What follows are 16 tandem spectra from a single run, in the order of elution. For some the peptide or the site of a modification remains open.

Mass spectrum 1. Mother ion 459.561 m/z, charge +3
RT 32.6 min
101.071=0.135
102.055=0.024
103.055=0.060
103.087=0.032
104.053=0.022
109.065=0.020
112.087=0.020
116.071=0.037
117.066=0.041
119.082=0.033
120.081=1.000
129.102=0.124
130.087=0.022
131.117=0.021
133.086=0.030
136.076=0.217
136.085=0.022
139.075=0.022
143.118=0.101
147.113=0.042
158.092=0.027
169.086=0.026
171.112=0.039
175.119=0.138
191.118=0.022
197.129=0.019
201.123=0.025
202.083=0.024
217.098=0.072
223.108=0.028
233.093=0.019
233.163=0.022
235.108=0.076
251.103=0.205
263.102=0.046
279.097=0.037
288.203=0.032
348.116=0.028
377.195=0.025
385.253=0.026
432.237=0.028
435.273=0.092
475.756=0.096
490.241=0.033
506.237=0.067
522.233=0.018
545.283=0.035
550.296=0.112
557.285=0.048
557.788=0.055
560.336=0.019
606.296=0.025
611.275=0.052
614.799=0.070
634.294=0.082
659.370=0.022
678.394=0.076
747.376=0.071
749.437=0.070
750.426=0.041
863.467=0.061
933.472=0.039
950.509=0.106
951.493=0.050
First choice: FDYSNAKDFIR selected as M+1 (99%)
Elemental formula: C63H90N16O19
Protein: Glucose-6-phosphate isomerase (pgi, B0MH85)
Organism: Anaerostipes caccae
Marked peaks:
112.087	immonium R-NH3
120.081	immonium F
136.076	immonium Y
158.092	y1-NH3
175.119	y1
202.083	internal SN
223.108	internal YS-CO
233.093	internal YS-H2O
235.108	a2
251.103	internal YS
263.102	b2
279.097	internal DY
288.203	y2
432.237	y7++
435.273	y3
475.756	y8++
550.296	y4
557.285	y9++
557.788	y9++ 13C
606.296	y10-NH3++
614.799	y10++
678.394	y5
749.437	y6
863.467	y7
933.472	y8-NH3
950.509	y8

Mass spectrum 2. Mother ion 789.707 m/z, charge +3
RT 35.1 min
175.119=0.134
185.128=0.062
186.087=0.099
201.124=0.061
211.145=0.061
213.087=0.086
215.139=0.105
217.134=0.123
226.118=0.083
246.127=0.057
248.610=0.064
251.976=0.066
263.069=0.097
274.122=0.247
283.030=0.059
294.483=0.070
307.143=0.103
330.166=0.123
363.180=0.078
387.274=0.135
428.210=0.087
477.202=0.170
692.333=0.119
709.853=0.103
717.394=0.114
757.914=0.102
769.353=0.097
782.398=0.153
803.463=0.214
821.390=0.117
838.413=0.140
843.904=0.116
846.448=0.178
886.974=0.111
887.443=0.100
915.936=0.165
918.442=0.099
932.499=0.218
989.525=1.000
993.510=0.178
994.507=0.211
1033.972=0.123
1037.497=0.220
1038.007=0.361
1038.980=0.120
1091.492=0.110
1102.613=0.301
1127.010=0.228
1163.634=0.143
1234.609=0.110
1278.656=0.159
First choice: IADC[Carbamidomethyl]DVEFHDAVFEATQNKR selected as M+2 (90%)
Elemental formula: C101H153N29O35S
Protein: FCD domain protein (ANACAC_02862, B0MHA0)
Organism: Anaerostipes caccae
Marked peaks:
175.119	y1
185.128	b2
717.394	y6
846.448	y7
887.443	y15-NH3++
993.510	y8
994.507	y8 13C
1163.634	y10
1278.656	y11

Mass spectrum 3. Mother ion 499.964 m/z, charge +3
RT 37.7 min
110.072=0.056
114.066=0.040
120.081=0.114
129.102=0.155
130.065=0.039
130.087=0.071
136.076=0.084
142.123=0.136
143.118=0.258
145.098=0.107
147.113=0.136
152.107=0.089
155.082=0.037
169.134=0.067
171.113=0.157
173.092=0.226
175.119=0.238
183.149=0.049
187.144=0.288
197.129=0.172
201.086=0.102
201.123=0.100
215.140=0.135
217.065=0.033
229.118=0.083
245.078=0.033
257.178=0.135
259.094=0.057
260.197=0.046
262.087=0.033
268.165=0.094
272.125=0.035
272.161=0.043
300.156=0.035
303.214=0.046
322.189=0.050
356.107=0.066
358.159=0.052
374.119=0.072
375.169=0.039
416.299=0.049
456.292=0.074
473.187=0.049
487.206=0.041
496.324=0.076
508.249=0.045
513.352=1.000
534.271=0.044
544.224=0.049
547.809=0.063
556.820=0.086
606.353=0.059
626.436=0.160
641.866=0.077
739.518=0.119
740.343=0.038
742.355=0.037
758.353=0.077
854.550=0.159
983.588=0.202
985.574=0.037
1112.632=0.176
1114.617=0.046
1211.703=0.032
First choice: LTAVEEDLIPIKR selected as M+1 (99%)
Elemental formula: C67H117N17O21
Protein: Uncharacterized protein (ANACAC_01049, B0MBM8)
Organism: Anaerostipes caccae
Marked peaks:
143.118	internal AV-CO
145.098	internal TA-CO
155.082	internal TA-H2O
171.113	internal AV
173.092	internal TA
175.119	y1
187.144	a2
197.129	b2-H2O
201.123	internal VE-CO
215.140	b2
229.118	internal VE
245.078	internal ED
257.178	y4++
259.094	internal EE
268.165	b3-H2O
272.161	internal TAV
300.156	internal AVE
303.214	y2
356.107	internal EED-H2O
358.159	internal VEE
374.119	internal EED
416.299	y3
473.187	internal VEED
487.206	internal EEDL
496.324	y4-NH3
513.352	y4
547.809	y9-H2O++
556.820	y9++
606.353	y10++
626.436	y5
641.866	y11++
739.518	y6
740.343	b7-H2O
758.353	b7
854.550	y7
983.588	y8
1112.632	y9
1211.703	y10

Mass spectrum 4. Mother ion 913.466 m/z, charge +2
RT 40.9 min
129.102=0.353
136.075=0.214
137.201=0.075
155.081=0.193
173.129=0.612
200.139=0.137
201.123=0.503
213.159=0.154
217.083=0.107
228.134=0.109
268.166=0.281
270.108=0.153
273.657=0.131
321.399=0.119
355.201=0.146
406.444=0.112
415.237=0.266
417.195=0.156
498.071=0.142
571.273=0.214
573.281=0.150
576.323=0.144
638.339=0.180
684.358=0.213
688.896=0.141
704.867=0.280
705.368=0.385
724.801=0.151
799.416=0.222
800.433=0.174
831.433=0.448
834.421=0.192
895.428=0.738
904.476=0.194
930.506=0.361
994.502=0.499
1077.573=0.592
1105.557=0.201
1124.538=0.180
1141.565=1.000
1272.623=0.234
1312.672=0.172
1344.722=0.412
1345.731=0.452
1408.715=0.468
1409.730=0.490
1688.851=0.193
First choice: SITDPGIFVTTNVM[Oxidation]GTR selected as M+1 (90%)
Elemental formula: C78H129N21O27S
Protein: dTDP-glucose 4,6-dehydratase (rfbB, B0MHD1)
Organism: Anaerostipes caccae
Marked peaks:
155.081	internal PG
173.129	a2
201.123	b2
217.083	internal TD
268.166	internal PGI
270.108	internal DPG
415.237	internal PGIF
417.195	b4
571.273	b6
684.358	b7
704.867	y13++
705.368	y13++ 13C
831.433	b8
895.428	y8
930.506	b9
994.502	y9
1077.573	y10-CH4SO
1124.538	y10-NH3
1141.565	y10
1344.722	y13-CH4SO
1345.731	y13-CH4SO 13C
1408.715	y13
1409.730	y13 13C

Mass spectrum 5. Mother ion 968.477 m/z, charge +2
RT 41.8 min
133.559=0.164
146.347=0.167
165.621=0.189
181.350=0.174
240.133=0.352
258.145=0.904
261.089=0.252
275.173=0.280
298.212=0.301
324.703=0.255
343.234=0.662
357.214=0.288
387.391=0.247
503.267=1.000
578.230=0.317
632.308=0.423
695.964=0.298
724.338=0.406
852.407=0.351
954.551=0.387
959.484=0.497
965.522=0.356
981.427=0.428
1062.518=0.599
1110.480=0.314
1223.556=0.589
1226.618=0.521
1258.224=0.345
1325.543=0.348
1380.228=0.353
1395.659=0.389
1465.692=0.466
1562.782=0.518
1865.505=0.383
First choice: EMIYTAFNIKADEAYR selected as M+1 (80%) or none of these (20%)
Marked peaks:
261.089	b2
724.338	y6
852.407	y7
965.522	y8
1062.518	y9-NH3
1226.618	y10

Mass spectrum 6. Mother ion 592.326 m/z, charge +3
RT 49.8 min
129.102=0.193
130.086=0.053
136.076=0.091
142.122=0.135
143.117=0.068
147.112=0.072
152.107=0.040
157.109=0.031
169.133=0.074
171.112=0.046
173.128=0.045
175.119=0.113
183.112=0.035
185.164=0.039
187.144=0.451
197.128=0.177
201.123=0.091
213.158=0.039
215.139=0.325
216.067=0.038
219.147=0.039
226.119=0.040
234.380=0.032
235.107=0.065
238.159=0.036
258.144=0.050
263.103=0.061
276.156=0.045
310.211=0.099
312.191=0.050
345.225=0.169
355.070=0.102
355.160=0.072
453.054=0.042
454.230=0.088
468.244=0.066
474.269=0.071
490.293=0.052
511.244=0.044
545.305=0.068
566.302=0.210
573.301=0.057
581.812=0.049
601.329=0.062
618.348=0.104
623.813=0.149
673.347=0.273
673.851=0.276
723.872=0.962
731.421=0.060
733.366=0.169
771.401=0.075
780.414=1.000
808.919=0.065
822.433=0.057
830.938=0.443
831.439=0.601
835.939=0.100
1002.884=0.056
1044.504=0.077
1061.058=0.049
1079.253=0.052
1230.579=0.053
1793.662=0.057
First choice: LTLTVDRIEGMAEGLR selected as M+1 (99%)
Elemental formula: C75H132N22O25S
Protein: Gamma-glutamyl phosphate reductase (proA, B0MDN2)
Organism: Anaerostipes caccae
Marked peaks:
143.117	internal GL-CO
157.109	y1-H2O
171.112	internal GL
173.128	internal TV-CO
175.119	y1
183.112	internal TV-H2O
187.144	a2
197.128	b2-H2O
201.123	internal TV
215.139	b2
310.211	b3-H2O
345.225	y3
474.269	y4
545.305	y5
566.302	y10++
623.813	y11++
673.347	y12++
673.851	y12++ 13C
723.872	y13++
733.366	y7
771.401	y14-H2O++
780.414	y14++
830.938	y15++
831.439	y15++ 13C

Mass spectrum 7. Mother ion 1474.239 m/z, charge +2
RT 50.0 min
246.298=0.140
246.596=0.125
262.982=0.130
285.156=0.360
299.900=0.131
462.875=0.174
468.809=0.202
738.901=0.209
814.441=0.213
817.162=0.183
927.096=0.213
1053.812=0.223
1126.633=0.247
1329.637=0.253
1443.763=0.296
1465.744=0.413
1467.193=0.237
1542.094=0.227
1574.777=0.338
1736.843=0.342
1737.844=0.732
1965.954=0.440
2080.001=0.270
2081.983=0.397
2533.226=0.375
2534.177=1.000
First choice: ANVKPEQVDEVYMGC[Carbamidomethyl]VIQAGLGQNVAR selected as M+2 (60%) or none of these (40%)
Marked peaks:
285.156	b3
1126.633	y11
1736.843	y16
1737.844	y16 13C
2080.001	y19
2533.226	y23

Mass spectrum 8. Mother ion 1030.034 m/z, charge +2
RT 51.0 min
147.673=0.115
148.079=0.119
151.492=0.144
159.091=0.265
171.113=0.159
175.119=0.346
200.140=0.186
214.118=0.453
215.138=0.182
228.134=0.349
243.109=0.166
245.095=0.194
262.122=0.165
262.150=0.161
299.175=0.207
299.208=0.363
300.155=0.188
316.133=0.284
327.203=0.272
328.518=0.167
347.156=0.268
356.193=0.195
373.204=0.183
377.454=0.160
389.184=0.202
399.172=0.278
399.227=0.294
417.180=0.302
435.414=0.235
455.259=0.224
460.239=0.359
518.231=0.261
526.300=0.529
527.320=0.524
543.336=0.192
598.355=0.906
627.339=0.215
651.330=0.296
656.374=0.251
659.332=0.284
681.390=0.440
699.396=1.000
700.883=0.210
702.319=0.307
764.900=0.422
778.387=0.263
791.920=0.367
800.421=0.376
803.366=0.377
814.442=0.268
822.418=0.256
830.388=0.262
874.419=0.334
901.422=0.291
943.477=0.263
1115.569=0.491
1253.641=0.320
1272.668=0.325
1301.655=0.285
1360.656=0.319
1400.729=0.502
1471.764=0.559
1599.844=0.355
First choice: AKELGVTPM[Oxidation]ATWVAGALGGVD (90%) or AKELGVTP[Oxidation]MATWVAGALGGVD (10%)
These differ only in where the modification sits.
Elemental formula: C91H147N23O29S
Protein: Acetyl-CoA acetyltransferase (ANACAC_00256, B0M9N4)
Organism: Anaerostipes caccae
Marked peaks (top candidate):
159.091	immonium W
200.140	b2
214.118	internal GGV
228.134	internal VAG
300.155	internal ELG
316.133	internal PM[Oxidation]A
327.203	internal LGGV
347.156	y4
399.227	internal ELGV
417.180	internal TPM[Oxidation]A
460.239	y5
598.355	b6
651.330	b12++
659.332	y8
681.390	b7-H2O
699.396	b7
764.900	b15++
800.421	b16++
943.477	b9
1115.569	b11
1301.655	b12
1360.656	y14
1400.729	b13
1471.764	b14
1599.844	b16

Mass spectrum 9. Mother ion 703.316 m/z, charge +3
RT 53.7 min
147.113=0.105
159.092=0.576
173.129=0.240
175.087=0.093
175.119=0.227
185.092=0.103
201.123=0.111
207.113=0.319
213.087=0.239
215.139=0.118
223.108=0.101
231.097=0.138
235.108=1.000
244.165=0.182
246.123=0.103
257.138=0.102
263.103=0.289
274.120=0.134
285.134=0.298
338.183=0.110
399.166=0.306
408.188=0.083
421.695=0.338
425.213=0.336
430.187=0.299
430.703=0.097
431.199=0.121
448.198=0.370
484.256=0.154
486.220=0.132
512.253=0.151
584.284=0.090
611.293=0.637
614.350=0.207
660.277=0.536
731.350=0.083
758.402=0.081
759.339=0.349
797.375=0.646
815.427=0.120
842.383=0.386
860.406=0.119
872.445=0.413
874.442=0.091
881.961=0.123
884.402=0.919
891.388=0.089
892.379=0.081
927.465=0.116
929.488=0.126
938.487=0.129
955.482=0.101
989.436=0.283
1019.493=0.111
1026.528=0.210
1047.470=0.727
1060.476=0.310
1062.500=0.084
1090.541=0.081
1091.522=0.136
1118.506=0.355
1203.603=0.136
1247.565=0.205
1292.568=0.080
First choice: HFYPDVTEAYSWWSYR selected as M+1 (99%)
Elemental formula: C102H127N23O27
Protein: Exodeoxyribonuclease III (xth, B0MJ62)
Organism: Anaerostipes caccae
Marked peaks:
159.092	immonium W
173.129	internal VT-CO
175.119	y1
185.092	internal PD-CO
201.123	internal VT
207.113	internal AY-CO
213.087	internal PD
231.097	internal TE
235.108	internal AY
246.123	internal SW-CO
257.138	a2
274.120	internal SW
285.134	b2
338.183	y2
408.188	y3-NH3
421.695	b7-H2O++
425.213	y3
430.187	b3-H2O
430.703	b7++
448.198	b3
486.220	b8-H2O++
611.293	y4
660.277	b5
731.350	a6
759.339	b6
797.375	y5
842.383	b7-H2O
884.402	y6
989.436	b8
1047.470	y7
1060.476	b9
1118.506	y8
1292.568	b11-H2O

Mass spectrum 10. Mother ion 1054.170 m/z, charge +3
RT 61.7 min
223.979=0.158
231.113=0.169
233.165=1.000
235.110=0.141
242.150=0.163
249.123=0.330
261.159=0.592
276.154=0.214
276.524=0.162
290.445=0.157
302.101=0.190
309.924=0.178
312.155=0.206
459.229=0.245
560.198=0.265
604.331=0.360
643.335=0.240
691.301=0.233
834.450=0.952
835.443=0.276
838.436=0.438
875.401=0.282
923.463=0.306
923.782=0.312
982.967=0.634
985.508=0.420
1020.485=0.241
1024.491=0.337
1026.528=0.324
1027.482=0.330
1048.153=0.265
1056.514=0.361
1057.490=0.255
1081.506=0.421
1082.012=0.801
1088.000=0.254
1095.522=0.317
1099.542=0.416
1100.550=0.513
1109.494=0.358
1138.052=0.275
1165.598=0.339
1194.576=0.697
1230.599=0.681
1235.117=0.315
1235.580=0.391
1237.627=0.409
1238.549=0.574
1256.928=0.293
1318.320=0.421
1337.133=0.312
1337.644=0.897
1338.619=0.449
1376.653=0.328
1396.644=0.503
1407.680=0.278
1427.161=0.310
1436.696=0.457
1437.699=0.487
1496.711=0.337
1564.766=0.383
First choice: EFDEGIKDLFPDVSAVC[Carbamidomethyl]HNFSFSQIEK selected as M+2 (90%)
Elemental formula: C142H208N34O46S
Protein: Uncharacterized protein (ANACAC_01980, B0MEI5)
Organism: Anaerostipes caccae
Marked peaks:
249.123	a2
276.154	y2
302.101	internal DEG
312.155	internal PDV
459.229	internal FPDV
560.198	b5-H2O
604.331	y5
691.301	b6
838.436	y7
982.967	y17++
985.508	y8
1056.514	y18++
1099.542	y9
1100.550	y9 13C
1194.576	b10
1376.653	b24-H2O++
1396.644	y11

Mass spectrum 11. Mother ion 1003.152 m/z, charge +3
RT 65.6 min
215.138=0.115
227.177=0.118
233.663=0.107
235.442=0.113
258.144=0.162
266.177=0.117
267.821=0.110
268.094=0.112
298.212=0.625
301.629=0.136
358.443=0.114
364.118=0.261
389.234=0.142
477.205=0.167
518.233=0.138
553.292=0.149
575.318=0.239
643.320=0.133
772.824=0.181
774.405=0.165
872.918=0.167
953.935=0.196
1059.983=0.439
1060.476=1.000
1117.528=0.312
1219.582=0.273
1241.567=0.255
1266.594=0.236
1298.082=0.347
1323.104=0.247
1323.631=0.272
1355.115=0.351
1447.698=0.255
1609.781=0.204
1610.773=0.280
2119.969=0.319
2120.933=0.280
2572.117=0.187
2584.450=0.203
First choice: AIIIDTM[Oxidation]IPDC[Carbamidomethyl]HYGGLTDEVAEWLEK selected as M+2 (90%)
Elemental formula: C133H205N31O44S2
Protein: Ser/Thr phosphatase family protein (ANACAC_01421, B0MCX9)
Organism: Anaerostipes caccae
Marked peaks:
258.144	y2-H2O
298.212	b3
364.118	internal DTM[Oxidation]
575.318	y4
774.405	b7
953.935	y16++
1059.983	y18++
1060.476	y18++ 13C
1219.582	y10
1298.082	y22++
1609.781	y14
1610.773	y14 13C

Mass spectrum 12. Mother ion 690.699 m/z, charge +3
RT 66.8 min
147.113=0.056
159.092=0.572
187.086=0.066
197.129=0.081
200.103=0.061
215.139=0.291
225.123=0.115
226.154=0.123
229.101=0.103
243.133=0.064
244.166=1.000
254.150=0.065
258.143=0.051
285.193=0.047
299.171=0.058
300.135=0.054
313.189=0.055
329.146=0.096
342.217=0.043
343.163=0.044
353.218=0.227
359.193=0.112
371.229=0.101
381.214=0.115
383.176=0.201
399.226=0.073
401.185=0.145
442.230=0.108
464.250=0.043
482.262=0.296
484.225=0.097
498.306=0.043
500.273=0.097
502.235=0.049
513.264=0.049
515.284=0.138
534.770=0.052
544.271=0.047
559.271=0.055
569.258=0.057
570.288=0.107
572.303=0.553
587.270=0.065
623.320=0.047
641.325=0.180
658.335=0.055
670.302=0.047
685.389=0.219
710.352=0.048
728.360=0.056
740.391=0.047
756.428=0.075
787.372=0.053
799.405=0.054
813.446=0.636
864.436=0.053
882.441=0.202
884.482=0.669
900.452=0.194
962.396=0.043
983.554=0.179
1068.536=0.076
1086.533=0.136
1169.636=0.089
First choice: ELGVTPMATWVAGALGGVDPK selected as M+1 (99%)
Elemental formula: C93H149N23O28S
Protein: Acetyl-CoA acetyltransferase (ANACAC_00256, B0M9N4)
Organism: Anaerostipes caccae
Marked peaks:
147.113	y1
159.092	immonium W
200.103	internal AGA
215.139	a2
225.123	b2-H2O
226.154	y2-H2O
229.101	internal PM
243.133	b2
244.166	y2
258.143	y5++
299.171	internal VAGA
313.189	internal AGAL
329.146	internal GGVD
359.193	y3
371.229	a4
381.214	b4-H2O
399.226	b4
401.185	internal TPMA
482.262	b5-H2O
500.273	b5
515.284	y5
572.303	y6
587.270	internal PMATW
685.389	y7
710.352	b7-H2O
728.360	b7
756.428	y8
799.405	b8
813.446	y9
882.441	b9-H2O
884.482	y10
900.452	b9
983.554	y11
1068.536	b10-H2O
1086.533	b10
1169.636	y12

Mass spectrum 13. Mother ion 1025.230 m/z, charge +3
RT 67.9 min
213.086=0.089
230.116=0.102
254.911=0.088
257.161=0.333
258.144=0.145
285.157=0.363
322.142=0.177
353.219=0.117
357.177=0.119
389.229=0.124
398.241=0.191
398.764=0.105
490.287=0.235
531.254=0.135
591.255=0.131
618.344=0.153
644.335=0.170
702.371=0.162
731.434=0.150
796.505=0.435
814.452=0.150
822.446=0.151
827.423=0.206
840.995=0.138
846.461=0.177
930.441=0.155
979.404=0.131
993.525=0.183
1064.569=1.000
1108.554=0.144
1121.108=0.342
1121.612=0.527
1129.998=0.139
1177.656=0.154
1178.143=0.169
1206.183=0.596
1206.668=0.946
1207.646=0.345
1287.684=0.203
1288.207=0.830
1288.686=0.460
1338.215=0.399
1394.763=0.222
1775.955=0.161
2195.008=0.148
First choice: AGGVLTYGIIPTRLPQEVVDFDIQTIEK selected as M+1 (90%)
Elemental formula: C140H226N34O43
Protein: dihydrouracil dehydrogenase (NAD(+)) (ANACAC_02953, B0MHJ1)
Organism: Anaerostipes caccae
Marked peaks:
230.116	internal QT
257.161	a4
258.144	y2-H2O
285.157	b4
322.142	internal TYG
357.177	internal QEV
398.241	b5
490.287	y4
618.344	y5
644.335	b7-H2O
731.434	y6
814.452	b9-H2O
846.461	y7
993.525	y8
1064.569	y18++
1108.554	y9
1121.108	y19++
1121.612	y19++ 13C
1177.656	y20++
1206.183	y21++
1287.684	y22++
1288.686	y11-H2O
1338.215	y23++
1394.763	y24++

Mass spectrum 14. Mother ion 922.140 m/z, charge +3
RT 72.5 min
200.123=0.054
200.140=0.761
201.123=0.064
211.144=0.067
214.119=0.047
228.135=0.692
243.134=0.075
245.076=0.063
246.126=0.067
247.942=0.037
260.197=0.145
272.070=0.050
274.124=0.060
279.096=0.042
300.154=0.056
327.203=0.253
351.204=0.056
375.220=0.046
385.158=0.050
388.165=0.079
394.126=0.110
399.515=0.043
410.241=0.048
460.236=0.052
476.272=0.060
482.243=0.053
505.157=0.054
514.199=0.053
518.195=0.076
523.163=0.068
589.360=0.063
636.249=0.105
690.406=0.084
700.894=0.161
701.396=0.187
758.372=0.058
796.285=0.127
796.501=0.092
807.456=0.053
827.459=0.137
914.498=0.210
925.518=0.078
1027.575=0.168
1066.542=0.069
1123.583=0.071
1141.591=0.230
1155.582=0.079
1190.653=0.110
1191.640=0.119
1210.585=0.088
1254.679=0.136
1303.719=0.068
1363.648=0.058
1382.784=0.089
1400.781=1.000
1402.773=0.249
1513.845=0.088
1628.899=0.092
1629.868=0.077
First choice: NIVQC[Carbamidomethyl]LEDYDIPLYLSHTITDIK selected as M+1 (99%)
Elemental formula: C124H195N29O40S
Protein: Pyridine nucleotide-disulfide oxidoreductase (ANACAC_02732, B0MGL4)
Organism: Anaerostipes caccae
Marked peaks:
200.140	a2
201.123	internal LS
211.144	internal IP
228.135	b2
243.134	internal LE
245.076	internal ED
246.126	internal C[Carbamidomethyl]L-CO
260.197	y2
274.124	internal C[Carbamidomethyl]L
279.096	internal DY
327.203	b3
375.220	y3
388.165	internal VQC[Carbamidomethyl]
394.126	internal DYD
476.272	y4
518.195	internal C[Carbamidomethyl]LED
589.360	y5
690.406	y6
700.894	y12++
701.396	y12++ 13C
827.459	y7
914.498	y8
1027.575	y9
1066.542	y18-NH3++
1190.653	y10
1210.585	y20-NH3++
1303.719	y11
1382.784	y12-H2O
1400.781	y12
1513.845	y13
1628.899	y14

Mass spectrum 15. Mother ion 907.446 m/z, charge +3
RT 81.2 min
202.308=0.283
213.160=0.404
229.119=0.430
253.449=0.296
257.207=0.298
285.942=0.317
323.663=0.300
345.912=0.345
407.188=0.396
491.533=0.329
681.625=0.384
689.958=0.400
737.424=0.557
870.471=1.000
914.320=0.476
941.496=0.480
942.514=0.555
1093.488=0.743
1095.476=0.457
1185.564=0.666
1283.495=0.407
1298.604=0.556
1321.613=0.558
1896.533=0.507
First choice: LGDDPFGDYIVEVLDEAGIDTSHIK selected as M+2 (60%) or none of these (40%)
Marked peaks:
870.471	y8
941.496	y9
1093.488	b10
1185.564	y11
1321.613	b12

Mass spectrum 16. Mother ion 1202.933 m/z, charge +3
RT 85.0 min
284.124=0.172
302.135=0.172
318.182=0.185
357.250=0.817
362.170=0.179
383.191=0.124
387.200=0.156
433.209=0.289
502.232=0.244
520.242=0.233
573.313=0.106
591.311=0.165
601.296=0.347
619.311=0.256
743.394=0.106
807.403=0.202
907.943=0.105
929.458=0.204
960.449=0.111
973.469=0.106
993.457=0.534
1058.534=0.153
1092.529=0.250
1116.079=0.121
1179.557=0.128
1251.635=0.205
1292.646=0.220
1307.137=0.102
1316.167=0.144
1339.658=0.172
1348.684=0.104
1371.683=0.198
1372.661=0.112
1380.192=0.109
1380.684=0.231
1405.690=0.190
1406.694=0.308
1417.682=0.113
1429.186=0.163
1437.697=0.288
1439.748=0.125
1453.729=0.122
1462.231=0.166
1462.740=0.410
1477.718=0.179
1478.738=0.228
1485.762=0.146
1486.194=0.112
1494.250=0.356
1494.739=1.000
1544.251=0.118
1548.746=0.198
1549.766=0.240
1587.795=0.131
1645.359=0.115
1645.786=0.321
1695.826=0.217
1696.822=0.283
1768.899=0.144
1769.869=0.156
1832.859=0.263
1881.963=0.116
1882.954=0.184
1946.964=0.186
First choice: AFVDSVLDQETGIDAVIHFAANSLVGESM[Oxidation]TDPLK selected as M+1 (98%)
Elemental formula: C158H249N39O55S
Protein: UDP-glucose 4-epimerase (galE, B0MBH8)
Organism: Anaerostipes caccae
Marked peaks:
284.124	internal VDS-H2O
302.135	internal VDS
318.182	b3
357.250	y3
362.170	internal FVD
433.209	b4
502.232	b5-H2O
520.242	b5
573.313	y5
591.311	a6
601.296	b6-H2O
619.311	b6
743.394	y7-CH4SO
807.403	y7
907.943	y17-H2O++
929.458	y9-CH4SO
993.457	y9
1058.534	y20++
1092.529	y10
1251.635	y24++
1292.646	y12
1307.137	y25-H2O++
1316.167	y25++
1371.683	y26-NH3++
1380.192	y26++
1380.684	y26++ 13C
1405.690	y27-CH4SO++
1406.694	y13
1429.186	y27-NH3++
1437.697	y27++
1462.231	y28-CH4SO++
1462.740	y28-CH4SO++ 13C
1477.718	y14
1494.250	y28++
1548.746	y15
1695.826	y16
1696.822	y16 13C
1768.899	y17-CH4SO
1832.859	y17
1881.963	y18-CH4SO
1882.954	y18-CH4SO 13C

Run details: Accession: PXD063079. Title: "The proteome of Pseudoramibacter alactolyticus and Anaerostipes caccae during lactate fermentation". The study covers Anaerostipes caccae and Pseudoramibacter alactolyticus. Experimental condition: material: cells; time: mid-exponential phase. Digestion protease: trypsin. Which instrument and fragmentation? Q Exactive and HCD.